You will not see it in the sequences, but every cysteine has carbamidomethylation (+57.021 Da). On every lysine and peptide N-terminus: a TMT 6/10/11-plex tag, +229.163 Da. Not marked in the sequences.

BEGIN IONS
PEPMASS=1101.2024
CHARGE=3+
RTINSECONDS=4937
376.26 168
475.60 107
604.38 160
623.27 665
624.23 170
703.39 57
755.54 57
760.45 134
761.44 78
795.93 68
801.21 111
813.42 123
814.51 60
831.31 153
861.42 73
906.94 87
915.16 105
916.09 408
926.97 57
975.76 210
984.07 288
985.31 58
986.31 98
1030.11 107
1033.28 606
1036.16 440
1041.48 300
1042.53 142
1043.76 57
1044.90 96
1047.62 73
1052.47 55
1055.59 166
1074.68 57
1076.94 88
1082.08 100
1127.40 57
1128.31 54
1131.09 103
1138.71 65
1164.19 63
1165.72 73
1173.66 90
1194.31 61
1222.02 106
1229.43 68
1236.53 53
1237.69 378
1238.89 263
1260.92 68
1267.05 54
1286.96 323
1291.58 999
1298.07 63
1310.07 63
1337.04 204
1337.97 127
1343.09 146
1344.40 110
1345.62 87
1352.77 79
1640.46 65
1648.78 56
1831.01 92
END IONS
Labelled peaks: y1 +K 376.26; y6 831.31; y8 +PL 1041.48; y10 +PV 1237.69; y11 +D 1352.77; y21^2 1194.31; y23^2 +PP 1291.58; b6 915.16; b13^2 795.93; b16^2 +DED 975.76; b17^2 +D 1033.28; b19^2 +PV 1131.09; b21^2 +PL 1236.53; y6-H2O 813.42; b4-H3PO4 623.27; b4-H2O 703.39; b5-NH3 801.21; b8-NH3 1052.47; b17-H3PO4^2 984.07; b4-H3PO4 iso1 624.23; y6-H2O iso1 814.51; y8 iso1 1042.53
Suggested sequence: GPRT[Phospho]PPGPPPPDDDEDDPVPLPVSGDK (confidence 90%)
Modified residues: phosphorylation on T4
Chemical formula: C136[13C]8H224N33[15N]2O51P
Theoretical neutral mass: 3300.5957 Da
Precursor error: -3.1 ppm
Backbone bonds with an ion: 8 of 26
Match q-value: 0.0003
Protein: Protein virilizer homolog (VIRMA, Q69YN4)
Position in protein: 181-207
Protein's organism: Homo sapiens

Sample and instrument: Organism: Homo sapiens. Sample details: strain: HEK293T; material: cells; extract: phosphopeptide enrichment (Fe-NTA); fraction: 4. Cleavage enzyme: trypsin. Instrument = Orbitrap Fusion Lumos; fragmentation = CID. Fragment m/z values are accurate only to about 0.5.